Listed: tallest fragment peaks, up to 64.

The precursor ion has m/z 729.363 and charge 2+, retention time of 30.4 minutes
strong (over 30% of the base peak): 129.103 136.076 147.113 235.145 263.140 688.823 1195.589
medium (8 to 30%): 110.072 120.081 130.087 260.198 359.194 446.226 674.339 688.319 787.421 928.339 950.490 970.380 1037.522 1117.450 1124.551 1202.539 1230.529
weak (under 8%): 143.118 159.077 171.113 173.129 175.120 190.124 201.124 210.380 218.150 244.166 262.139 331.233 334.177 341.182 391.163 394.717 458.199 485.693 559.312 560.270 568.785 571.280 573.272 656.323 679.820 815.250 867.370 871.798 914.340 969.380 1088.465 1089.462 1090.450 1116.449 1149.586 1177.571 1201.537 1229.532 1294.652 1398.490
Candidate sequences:
1. YVASSYLS(+27.99)LSPDK	0.90
Formula: C66H100N14O23; Explained intensity: 61%; Bond coverage: 12 of 12; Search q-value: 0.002; Residues whose order the peaks leave open: none
Peak identities: 235.145: a2, 136.076: Imm-Y, 1195.589: y11, 263.140: b2, 129.103: y1-18, 147.113: y1, 130.087: y1-17, 359.194: y3, 446.226: y4, 1124.551: y10, 1037.522: y9, 674.339: y6, 787.421: y7, 950.490: y8, 334.177: b3, 173.129: internal LS-28, 1177.571: y11-18, 201.124: internal LS, 341.182: y3-18, 656.323: y6-18, 1294.652: y12, 262.139: y2, 171.113: internal VA, 159.077: internal AS, 143.118: internal VA-28, 559.312: y5

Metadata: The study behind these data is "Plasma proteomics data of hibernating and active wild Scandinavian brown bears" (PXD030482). The sample was prepared from Ursus arctos arctos. Experimental condition: material: blood plasma (EDTA); extract: 50K MWCO filter permeate. The protease used was trypsin. Acquisition: HCD on Q Exactive HF.